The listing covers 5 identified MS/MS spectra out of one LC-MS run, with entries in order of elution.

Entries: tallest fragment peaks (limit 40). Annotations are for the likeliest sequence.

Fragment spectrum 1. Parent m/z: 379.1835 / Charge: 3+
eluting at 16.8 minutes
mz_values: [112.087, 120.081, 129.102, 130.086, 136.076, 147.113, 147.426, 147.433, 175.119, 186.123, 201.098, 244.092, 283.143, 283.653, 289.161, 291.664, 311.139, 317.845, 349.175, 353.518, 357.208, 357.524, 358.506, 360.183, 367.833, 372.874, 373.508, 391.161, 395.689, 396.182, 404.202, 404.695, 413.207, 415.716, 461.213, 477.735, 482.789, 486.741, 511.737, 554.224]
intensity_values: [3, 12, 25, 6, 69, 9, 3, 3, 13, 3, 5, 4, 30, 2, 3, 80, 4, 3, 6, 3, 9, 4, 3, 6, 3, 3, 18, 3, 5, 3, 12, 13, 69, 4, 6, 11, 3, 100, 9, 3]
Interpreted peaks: y1 +R (175.119); y2 +N (289.161); y4²⁺ +HR (291.664); y5²⁺ +D (349.175); y6²⁺ +Q (413.207); y7²⁺ +F (486.741); b2 +YF (311.139); b4 +QD (554.224); y6-H2O²⁺ (404.202); y6-NH3²⁺ (404.695); y7-H2O²⁺ (477.735); a2 (283.143); prec-NH3³⁺ (373.508); int. QD (244.092); int. FQD (391.161); immonium R-NH3 (112.087); immonium F (120.081); immonium Y (136.076)
Shortlist:
#1 YFQDHRNR, probability 0.99
Monoisotopic mass: 1134.5319 Da; Residues the ladder does not order: H5-R6

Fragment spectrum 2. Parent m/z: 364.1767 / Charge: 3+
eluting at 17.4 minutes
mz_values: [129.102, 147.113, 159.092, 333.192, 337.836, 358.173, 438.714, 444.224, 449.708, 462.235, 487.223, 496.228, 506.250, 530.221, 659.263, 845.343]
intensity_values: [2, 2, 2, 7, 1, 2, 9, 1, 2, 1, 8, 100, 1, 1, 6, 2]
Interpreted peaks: y1 +K (147.113); y2 +W (333.192); y3 +E (462.235); y6²⁺ +REE (438.714); y7²⁺ +D (496.228); y1-H2O (129.102); y3-H2O (444.224); y7-H2O²⁺ (487.223); prec-H2O³⁺ (358.173); int. DREE (530.221); immonium W (159.092)
Shortlist:
#1 VDREEEWK, probability 0.99
Monoisotopic mass: 1089.5091 Da; Residues the ladder does not order: R3-E5

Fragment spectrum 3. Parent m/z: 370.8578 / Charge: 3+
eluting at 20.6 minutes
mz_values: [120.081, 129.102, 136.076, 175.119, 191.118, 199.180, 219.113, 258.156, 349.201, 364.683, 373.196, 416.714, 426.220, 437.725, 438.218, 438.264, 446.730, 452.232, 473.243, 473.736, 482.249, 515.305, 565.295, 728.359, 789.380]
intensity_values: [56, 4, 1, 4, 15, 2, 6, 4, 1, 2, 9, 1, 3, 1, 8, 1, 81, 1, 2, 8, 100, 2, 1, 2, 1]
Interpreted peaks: y1 +R (175.119); y3 +HN (426.220); y5²⁺ +YR (373.196); y6²⁺ +F (446.730); y7²⁺ +A (482.249); b2 +FA (219.113); y4-NH3 (565.295); y5-NH3 (728.359); y5-NH3²⁺ (364.683); y6-NH3²⁺ (438.218); y7-NH3²⁺ (473.736); a2 (191.118); immonium F (120.081); immonium Y (136.076)
Shortlist:
#1 FAFYRHNR, probability 0.99
Monoisotopic mass: 1109.5519 Da; Residues the ladder does not order: Y4-R5, H6-N7

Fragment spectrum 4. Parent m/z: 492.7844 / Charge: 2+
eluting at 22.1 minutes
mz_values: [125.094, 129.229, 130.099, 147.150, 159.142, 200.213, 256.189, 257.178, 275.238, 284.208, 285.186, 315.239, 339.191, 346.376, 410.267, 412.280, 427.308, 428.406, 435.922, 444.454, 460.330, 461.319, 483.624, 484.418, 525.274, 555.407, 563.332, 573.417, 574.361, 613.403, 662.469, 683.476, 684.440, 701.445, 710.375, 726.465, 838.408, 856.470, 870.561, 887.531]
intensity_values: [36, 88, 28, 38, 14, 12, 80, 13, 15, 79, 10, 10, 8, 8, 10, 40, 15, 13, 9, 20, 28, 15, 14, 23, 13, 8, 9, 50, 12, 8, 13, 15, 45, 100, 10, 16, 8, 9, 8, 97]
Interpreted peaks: b4 (525.274); b6 +NA (710.375)
Shortlist:
#1 PWQLNAKK, probability 0.85
#2 anything else, probability 0.15
Monoisotopic mass: 983.5553 Da; Residues the ladder does not order: P1-L4, N5-A6

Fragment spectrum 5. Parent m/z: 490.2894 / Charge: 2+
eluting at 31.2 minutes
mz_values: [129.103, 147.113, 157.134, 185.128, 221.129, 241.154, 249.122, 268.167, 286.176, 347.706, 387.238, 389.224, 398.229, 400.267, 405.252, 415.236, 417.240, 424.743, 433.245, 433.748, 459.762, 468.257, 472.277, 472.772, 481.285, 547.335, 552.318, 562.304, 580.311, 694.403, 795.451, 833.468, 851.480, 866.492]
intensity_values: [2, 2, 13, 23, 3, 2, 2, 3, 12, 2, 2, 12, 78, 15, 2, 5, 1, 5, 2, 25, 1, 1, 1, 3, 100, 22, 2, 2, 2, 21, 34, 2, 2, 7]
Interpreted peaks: y1 +K (147.113); y3 +PR (400.267); y4 +F (547.335); y5 +F (694.403); y5²⁺ (347.706); y6 +T (795.451); y6²⁺ (398.229); y7 +A (866.492); y7²⁺ (433.748); b2 +LA (185.128); b3 +T (286.176); b4 +F (433.245); b5 +F (580.311); b7 +PR (833.468); b7²⁺ (417.240); y1-H2O (129.103); y6-H2O²⁺ (389.224); y7-H2O²⁺ (424.743); b3-H2O (268.167); b4-H2O (415.236); b5-H2O (562.304); a2 (157.134); a4 (405.252); a5 (552.318); prec-H2O²⁺ (481.285); int. TF-CO (221.129); int. TF (249.122)
Shortlist:
#1 LATFFPRK, probability 0.99
Monoisotopic mass: 978.5651 Da; Residues the ladder does not order: P6-R7

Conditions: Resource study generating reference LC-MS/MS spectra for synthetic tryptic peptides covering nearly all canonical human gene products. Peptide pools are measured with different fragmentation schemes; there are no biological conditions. Conditions of this sample: run type: standard. The spectra were recorded with HCD fragmentation. The sample consists of synthetic peptides.